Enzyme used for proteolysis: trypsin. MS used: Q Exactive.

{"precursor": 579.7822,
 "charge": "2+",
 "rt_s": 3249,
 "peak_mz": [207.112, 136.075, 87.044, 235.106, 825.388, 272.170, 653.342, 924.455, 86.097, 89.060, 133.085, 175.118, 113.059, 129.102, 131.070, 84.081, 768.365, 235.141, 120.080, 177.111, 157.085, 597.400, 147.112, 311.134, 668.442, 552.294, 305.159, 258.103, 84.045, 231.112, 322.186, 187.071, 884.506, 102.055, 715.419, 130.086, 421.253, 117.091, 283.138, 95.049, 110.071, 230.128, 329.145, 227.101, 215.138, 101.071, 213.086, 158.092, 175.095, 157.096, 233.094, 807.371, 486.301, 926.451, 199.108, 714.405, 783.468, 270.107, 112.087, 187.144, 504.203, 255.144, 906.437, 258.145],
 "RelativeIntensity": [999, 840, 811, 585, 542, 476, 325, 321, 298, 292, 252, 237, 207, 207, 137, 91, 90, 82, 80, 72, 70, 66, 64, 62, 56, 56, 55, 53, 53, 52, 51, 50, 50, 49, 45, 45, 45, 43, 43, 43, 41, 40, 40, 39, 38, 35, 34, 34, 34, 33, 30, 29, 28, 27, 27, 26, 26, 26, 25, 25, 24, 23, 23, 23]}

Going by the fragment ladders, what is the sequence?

The precursor is at m/z 579.7822, its charge is 2+, and its neutral mass is 1157.550 Da.

y fragments, read from the C-terminus, starting with one water and one proton (19.018):
y1 175.118: +156.100 = R
y2 322.186: +147.068 = F
y3 421.253: +99.067 = V
y4 552.294: +131.041 = M
y5 653.342: +101.048 = T
y6 768.365: +115.023 = D
y7 825.388: +57.023 = G
y8 924.455: +99.067 = V
Subtract the last y ion from the whole peptide (MH+): 234.10 = possibly A + Y, or F + S, or H + P (order not shown)

Reading, N- to C-terminus: [234.10 Da]VGDTMVFR (unresolved stretches are given as masses).

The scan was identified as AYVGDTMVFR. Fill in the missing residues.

AY weighs 234.100, for the gap of 234.10.
The whole peptide comes to 1157.554 Da, against 1157.550 measured.

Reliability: 0.99
Annotated peaks:
m/z 112.087: imm(R-NH3)
m/z 120.080: imm(F)
m/z 129.102: VG-CO internal
m/z 136.075: imm(Y)
m/z 157.096: VG internal
m/z 158.092: y1-NH3
m/z 175.118: y1
m/z 207.112: a2
m/z 233.094: TM internal
m/z 235.106: b2
m/z 305.159: y2-NH3
m/z 322.186: y2
m/z 421.253: y3
m/z 552.294: y4
m/z 653.342: y5
m/z 768.365: y6
m/z 807.371: y7-H2O
m/z 825.388: y7
m/z 906.437: y8-H2O
m/z 924.455: y8